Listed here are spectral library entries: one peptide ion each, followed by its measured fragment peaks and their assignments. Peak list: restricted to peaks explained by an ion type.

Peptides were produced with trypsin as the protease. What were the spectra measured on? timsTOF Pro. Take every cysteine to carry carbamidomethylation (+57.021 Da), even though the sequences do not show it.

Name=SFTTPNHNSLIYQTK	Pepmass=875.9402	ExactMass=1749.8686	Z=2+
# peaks
419.188 : 2 = b4-H2O / 539.277 : 6 = y4 / 652.364 : 1 = y5 / 785.356 : 2 = b7 / 1212.594 : 3 = b11 / 1296.650 : 4 = y11-H2O /
1314.680 : 2 = y11 / 1375.674 : 1 = b12 / 1415.727 : 5 = y12 / 1498.765 : 2 = y13-H2O / 1516.780 : 4 = y13 / 1750.872 : 100 = p
//
Certainty: 0.99